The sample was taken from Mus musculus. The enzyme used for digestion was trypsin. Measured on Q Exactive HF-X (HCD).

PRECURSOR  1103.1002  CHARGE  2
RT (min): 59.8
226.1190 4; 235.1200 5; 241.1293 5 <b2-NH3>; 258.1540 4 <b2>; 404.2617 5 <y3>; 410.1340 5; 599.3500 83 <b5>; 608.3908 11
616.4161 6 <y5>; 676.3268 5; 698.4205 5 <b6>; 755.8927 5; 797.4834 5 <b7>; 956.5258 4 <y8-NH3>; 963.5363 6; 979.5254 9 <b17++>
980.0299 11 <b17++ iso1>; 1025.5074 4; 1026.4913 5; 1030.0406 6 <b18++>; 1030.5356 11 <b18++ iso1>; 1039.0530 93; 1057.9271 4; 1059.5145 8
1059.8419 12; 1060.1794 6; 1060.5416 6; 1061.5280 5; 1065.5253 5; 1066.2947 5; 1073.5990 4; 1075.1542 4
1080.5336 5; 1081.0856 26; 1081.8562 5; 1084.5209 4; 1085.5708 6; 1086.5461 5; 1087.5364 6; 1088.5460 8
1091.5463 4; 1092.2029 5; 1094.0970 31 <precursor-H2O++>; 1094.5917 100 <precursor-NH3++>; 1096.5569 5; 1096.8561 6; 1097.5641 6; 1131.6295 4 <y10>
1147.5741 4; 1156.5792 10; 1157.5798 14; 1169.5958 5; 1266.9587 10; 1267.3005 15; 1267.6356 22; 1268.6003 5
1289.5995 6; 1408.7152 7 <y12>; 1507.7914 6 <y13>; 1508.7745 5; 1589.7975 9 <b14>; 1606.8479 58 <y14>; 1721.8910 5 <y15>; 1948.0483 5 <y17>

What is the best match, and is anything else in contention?
TRIIDVVYNASNNELVRTK, high, 99%

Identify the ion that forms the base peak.
Ion: precursor-NH3++. m/z: 1094.5917. Corresponds to the whole peptide after loss of ammonia.